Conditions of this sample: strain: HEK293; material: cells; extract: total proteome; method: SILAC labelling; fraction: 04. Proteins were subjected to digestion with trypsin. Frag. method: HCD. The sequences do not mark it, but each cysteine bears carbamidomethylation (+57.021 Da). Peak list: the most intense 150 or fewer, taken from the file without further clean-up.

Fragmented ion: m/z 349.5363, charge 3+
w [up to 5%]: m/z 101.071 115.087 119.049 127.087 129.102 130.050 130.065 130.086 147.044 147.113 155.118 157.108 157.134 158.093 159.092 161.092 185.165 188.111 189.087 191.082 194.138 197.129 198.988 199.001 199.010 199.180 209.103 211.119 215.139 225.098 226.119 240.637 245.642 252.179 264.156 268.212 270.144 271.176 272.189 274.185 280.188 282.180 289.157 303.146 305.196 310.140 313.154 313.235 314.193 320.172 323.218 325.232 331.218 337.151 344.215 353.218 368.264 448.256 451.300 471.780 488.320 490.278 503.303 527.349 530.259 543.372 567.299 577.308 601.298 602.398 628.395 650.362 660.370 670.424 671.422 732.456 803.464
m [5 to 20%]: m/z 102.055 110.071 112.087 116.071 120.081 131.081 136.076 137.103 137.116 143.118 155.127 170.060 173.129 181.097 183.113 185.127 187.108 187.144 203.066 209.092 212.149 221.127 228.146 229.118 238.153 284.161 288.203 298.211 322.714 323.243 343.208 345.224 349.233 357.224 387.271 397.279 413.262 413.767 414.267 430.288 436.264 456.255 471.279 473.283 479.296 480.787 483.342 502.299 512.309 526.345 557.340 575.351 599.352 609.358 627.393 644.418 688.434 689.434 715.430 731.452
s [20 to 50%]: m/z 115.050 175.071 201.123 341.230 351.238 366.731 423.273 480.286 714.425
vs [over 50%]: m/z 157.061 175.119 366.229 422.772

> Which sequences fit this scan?
SDLSTLVRR [99%]

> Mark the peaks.
| m/z | ion |
|---|---|
| 112.087 | imm R-NH3 |
| 157.108 | y1-H2O |
| 158.093 | y1-NH3 |
| 175.071 | a2 |
| 175.119 | y1 |
| 203.066 | b2 |
| 272.189 | y4++ |
| 314.193 | y2-NH3 |
| 322.714 | y5++ |
| 323.218 | y5++ isotope |
| 331.218 | y2 |
| 357.224 | y6-H2O++ |
| 366.229 | y6++ |
| 366.731 | y6++ isotope |
| 413.262 | y3-NH3 |
| 414.267 | y3-NH3 isotope |
| 422.772 | y7++ |
| 423.273 | y7++ isotope |
| 430.288 | y3 |
| 471.279 | y8-H2O++ |
| 471.780 | y8-H2O++ isotope |
| 480.286 | y8++ |
| 480.787 | y8++ isotope |
| 526.345 | y4-NH3 |
| 527.349 | y4-NH3 isotope |
| 543.372 | y4 |
| 627.393 | y5-NH3 |
| 628.395 | y5-NH3 isotope |
| 644.418 | y5 |
| 714.425 | y6-NH3 |
| 715.430 | y6-NH3 isotope |
| 731.452 | y6 |
| 732.456 | y6 isotope |